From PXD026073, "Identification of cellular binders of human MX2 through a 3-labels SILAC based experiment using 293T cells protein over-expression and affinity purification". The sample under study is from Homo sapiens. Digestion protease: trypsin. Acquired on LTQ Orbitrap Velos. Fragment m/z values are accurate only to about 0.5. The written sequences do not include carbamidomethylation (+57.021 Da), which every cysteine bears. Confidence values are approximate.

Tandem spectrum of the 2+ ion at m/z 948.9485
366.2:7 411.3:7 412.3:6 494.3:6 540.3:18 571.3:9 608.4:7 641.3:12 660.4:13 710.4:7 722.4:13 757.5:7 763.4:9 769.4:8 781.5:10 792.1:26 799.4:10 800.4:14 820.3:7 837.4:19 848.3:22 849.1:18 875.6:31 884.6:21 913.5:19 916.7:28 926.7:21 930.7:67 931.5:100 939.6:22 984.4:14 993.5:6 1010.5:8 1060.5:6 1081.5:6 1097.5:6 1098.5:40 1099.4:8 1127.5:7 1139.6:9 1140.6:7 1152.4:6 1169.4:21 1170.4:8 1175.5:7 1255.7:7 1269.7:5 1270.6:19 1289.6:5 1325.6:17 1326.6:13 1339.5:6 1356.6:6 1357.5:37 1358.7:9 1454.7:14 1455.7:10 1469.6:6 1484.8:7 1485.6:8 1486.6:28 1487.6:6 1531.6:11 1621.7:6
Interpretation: SPLIESTANM(ox)DNNQSQK(+4) (confidence 99%)
Chemical formula: C75H121[2H]4N23O32S
Calculated mass: 1895.8833 Da
Residues the ladder does not order: S1-L3, S15-K17
Labelled peaks: 366.2 [y3] | 494.3 [y4] | 608.4 [y5] | 722.4 [y6] | 837.4 [y7] | 984.4 [y8] | 1098.5 [y9] | 1169.4 [y10] | 1270.6 [y11] | 1357.5 [y12] | 1486.6 [y13] | 800.4 [y14^2] | 411.3 [b4] | 540.3 [b5] | 799.4 [b8] | 913.5 [b9] | 1060.5 [b10] | 1175.5 [b11] | 1289.6 [b12] | 1531.6 [b14] | 820.3 [y7-NH3] | 1081.5 [y9-NH3] | 1152.4 [y10-NH3] | 1339.5 [y12-H2O] | 1469.6 [y13-NH3] | 710.4 [b7-H2O] | 1099.4 [y9 13C] | 1170.4 [y10 13C] | 1358.7 [y12 13C] | 1487.6 [y13 13C]